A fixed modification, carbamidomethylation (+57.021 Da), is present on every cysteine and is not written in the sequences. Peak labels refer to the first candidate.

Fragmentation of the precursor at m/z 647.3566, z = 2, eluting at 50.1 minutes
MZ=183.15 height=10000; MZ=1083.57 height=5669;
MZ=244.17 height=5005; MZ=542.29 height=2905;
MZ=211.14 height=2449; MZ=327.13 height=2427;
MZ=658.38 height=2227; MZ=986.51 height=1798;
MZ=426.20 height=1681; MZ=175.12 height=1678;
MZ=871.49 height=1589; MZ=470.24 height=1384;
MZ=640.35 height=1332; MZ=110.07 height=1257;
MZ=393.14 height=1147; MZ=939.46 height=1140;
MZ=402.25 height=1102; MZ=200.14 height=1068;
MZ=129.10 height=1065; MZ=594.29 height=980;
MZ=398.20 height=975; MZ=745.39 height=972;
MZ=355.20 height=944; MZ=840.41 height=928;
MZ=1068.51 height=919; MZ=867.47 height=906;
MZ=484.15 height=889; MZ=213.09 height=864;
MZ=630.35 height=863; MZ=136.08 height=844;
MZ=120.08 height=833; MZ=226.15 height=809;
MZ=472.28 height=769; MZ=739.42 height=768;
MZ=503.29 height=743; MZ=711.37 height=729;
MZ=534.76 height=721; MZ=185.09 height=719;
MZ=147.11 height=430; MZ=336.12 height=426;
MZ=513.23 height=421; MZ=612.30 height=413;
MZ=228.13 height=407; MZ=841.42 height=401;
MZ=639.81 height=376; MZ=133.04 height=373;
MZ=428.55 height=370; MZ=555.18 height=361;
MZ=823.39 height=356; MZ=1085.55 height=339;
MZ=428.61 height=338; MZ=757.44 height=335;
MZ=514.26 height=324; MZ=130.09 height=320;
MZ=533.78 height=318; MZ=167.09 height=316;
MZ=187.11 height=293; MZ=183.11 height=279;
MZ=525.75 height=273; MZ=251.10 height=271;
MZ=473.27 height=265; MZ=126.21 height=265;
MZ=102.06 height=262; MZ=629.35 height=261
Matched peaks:
* 102.06 = imm(E)
* 129.10 = y_1-H2O
* 130.09 = y_1-NH3
* 147.11 = y_1
* 183.15 = a_2
* 185.09 = int. PD-CO
* 187.11 = int. VS
* 211.14 = b_2
* 213.09 = int. PD
* 226.15 = y_2-H2O
* 244.17 = y_2
* 327.13 = int. PDN
* 355.20 = y_3-H2O
* 426.20 = int. PDNV
* 472.28 = y_4
* 513.23 = int. PDNVS
* 533.78 = y_10-NH3++
* 542.29 = y_10++
* 612.30 = int. PDNVSV
* 658.38 = y_6
* 757.44 = y_7
* 871.49 = y_8
* 986.51 = y_9
* 1083.57 = y_10
Ranking:
  PLPDNVSVVEPK 99%
PTMs: none
Elemental formula: C58H96N14O19
Calculated monoisotopic mass: 1292.6976 Da
Mass error: +0.8 ppm

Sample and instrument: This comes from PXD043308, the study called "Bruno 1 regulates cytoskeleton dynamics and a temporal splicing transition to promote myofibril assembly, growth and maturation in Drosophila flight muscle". The specimen is from Drosophila melanogaster. Sample conditions: material: flight muscle. Proteins were digested with trypsin. Note that the data were acquired on Q Exactive HF with HCD fragmentation.